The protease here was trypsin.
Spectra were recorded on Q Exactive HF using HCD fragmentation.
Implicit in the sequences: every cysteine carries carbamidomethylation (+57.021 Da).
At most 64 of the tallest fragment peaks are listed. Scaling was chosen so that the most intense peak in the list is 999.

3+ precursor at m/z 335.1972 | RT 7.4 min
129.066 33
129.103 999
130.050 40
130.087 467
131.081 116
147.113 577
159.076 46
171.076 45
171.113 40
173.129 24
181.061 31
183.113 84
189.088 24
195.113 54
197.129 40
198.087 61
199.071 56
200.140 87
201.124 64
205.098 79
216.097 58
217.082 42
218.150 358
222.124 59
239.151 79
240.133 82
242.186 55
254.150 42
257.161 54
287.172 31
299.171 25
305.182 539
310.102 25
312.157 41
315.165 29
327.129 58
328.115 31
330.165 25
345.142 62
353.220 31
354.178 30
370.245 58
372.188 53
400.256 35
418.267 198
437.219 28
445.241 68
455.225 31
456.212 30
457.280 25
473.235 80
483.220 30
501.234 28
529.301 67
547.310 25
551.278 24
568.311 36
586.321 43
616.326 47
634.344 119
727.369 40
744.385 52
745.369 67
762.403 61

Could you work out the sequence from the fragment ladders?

A precursor at m/z 335.1972 with charge 3+ means a neutral mass of 1002.570 Da.

The y-ion series, read from the C-terminus, with a start of 19.018 (water plus a proton):
y1 147.113: +128.095 = K
y2 218.150: +71.037 = A
y3 305.182: +87.032 = S
y4 418.267: +113.085 = L/I
y5 547.310: +129.043 = E
y6 634.344: +87.034 = S
y7 762.403: +128.059 = Q
Remainder from the last y ion to MH+: 241.17 = a gap consistent with K + L/I

b ladder as read from the N-terminus, with a proton (1.007) as the base:
b2 242.186: +241.179 = a gap consistent with K + L/I
b3 370.245: +128.059 = Q
b4 457.280: +87.035 = S
b5 586.321: +129.041 = E

What the steps support is <gap 241.179>QSELSAK; they leave the rest open. L is written for L/I.

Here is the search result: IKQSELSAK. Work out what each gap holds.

Gap 241.179 -> IK (241.179)
The whole peptide comes to 1002.571 Da, against 1002.570 measured.

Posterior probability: 99%
Interpreted peaks: 129.103 [y1-H2O], 147.113 [y1], 305.182 [y3], 130.087 [y1-NH3], 218.150 [y2], 418.267 [y4], 634.344 [y6], 131.081 [internal-SA-CO], 200.140 [y2-H2O], 473.235 [internal-KQSE], 529.301 [y5-H2O], 745.369 [y7-NH3], 201.124 [y2-NH3], 345.142 [internal-QSE], 198.087 [internal-QS-H2O], 762.403 [y7], 216.097 [internal-QS], 370.245 [b3], 327.129 [internal-QSE-H2O], 199.071 [internal-SE-H2O], 242.186 [b2], 257.161 [internal-KQ], 744.385 [y7-H2O], 616.326 [y6-H2O], 159.076 [internal-SA], 586.321 [b5], 217.082 [internal-SE], 312.157 [internal-SEL-H2O], 568.311 [b5-H2O], 400.256 [y4-H2O], 287.172 [y3-H2O], 353.220 [b3-NH3], 330.165 [internal-SEL], 547.310 [y5], 457.280 [b4], 189.088 [internal-SE-CO]